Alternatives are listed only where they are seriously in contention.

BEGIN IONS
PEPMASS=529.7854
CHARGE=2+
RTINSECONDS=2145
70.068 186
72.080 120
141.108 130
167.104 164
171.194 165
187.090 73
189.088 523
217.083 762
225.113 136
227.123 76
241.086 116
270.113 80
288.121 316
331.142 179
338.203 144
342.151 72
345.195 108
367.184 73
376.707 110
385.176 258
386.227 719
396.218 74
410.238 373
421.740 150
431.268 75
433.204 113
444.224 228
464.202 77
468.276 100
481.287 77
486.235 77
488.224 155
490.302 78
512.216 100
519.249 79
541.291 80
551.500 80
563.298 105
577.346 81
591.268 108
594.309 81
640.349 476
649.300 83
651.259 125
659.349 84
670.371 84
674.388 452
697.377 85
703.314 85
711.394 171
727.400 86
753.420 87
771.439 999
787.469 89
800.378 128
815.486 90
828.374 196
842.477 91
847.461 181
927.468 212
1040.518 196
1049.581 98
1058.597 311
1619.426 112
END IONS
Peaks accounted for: {"y4": 490.302, "y5 +S": 577.346, "y6 +P": 674.388, "y7 +P": 771.439, "y7++": 386.227, "y8 +A": 842.477, "y8++": 421.740, "b2 +SE": 217.083, "b3 +A": 288.121, "b4 +P": 385.176, "b9": 927.468, "y7-H2O": 753.420, "b3-H2O": 270.113, "a2": 189.088, "internal PPSKMV": 640.349, "P immonium": 70.068, "V immonium": 72.080}
Assignment: SEAPPSKMVL
Match confidence: near certain
Formula: C46H79N11O15S; Calculated monoisotopic mass: 1057.5478 Da; Intensity explained: 49%; Bond coverage: 6 of 9; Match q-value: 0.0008; Measured neutral mass: 1057.556 Da

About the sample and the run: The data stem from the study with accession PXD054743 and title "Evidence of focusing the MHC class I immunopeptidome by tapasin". Species sampled: Homo sapiens. Sample preparation did not include digestion with a protease. MS/MS acquired on TripleTOF 5600.